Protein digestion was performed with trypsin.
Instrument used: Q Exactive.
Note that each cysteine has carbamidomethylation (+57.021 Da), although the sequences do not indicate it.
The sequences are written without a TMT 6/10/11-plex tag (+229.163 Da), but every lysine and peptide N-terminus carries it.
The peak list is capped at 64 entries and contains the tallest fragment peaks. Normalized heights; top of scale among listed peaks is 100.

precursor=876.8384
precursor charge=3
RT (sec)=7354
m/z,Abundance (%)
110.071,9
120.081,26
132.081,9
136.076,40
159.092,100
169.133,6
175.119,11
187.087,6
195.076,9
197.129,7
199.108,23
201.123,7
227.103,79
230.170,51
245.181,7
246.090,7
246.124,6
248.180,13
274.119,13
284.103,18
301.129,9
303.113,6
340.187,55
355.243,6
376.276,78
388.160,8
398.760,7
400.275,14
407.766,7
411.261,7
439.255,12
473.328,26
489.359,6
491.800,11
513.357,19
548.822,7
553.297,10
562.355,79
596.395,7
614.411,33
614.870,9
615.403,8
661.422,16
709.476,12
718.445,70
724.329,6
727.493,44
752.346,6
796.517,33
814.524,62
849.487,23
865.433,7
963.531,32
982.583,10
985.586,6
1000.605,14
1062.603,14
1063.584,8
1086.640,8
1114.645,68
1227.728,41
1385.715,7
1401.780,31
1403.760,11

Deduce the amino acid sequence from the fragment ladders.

The uncharged mass of the precursor at m/z 876.8384 (3+) is 2627.493 Da.

y ions read from the C-terminal end; the starting point is water plus a proton (19.018):
y1 376.276: +357.258 = K(+229.16)
y2 562.355: +186.079 = W
y3 661.422: +99.067 = V
y4 718.445: +57.023 = G
y5 849.487: +131.042 = M
y6 963.531: +114.044 = N
y7 1062.603: +99.072 = V
y(n) 1401.780: +339.177 = a gap of unknown composition
The whole peptide (MH+) lies 1226.72 above the last y ion, matching a gap of unknown composition

b ions in order from the N-terminus, measured from a proton (1.007):
b2 400.275: +399.268 = a gap that may be A + V, or G + L/I, after taking off the terminal +229.16 (this step gives no order)
b3 513.357: +113.082 = L/I
b4 614.411: +101.054 = T
b5 727.493: +113.082 = L/I
b6 814.524: +87.031 = S
b7 1000.605: +186.081 = W
b8 1114.645: +114.040 = N
b9 1227.728: +113.083 = L/I

Combined: (399.268 Da)LTLSWNL(339.177 Da)VNMGVWK. These steps give only the mass of each gap. L is written for L/I.

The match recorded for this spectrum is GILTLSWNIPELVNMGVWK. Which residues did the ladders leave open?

- (+229.16)-GI: calculated 399.268, observed 399.268
- PEL: calculated 339.179, observed 339.177
Peptide mass: 2627.491 Da (calculated).

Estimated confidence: almost certain
Marked peaks: W immonium 159.09 | PE-CO internal 199.11 | LS internal 201.12 | PE internal 227.10 | cleaved tag 230.17 | NM internal 246.09 | SW-CO internal 246.12 | SW internal 274.12 | WN internal 301.13 | NMG internal 303.11 | IPE internal 340.19 | y(1) 376.28 | SWN internal 388.16 | b(2) 400.28 | PELV internal 439.26 | b(3) 513.36 | PELVN internal 553.30 | y(2) 562.36 | b(4)-H2O 596.40 | b(4) 614.41 | y(3) 661.42 | b(5)-H2O 709.48 | y(4) 718.45 | b(5) 727.49 | b(6)-H2O 796.52 | b(6) 814.52 | y(5) 849.49 | y(6) 963.53 | b(7)-H2O 982.58 | b(7) 1000.61 | y(7) 1062.60 | b(8) 1114.65 | b(9) 1227.73 | y(10) 1401.78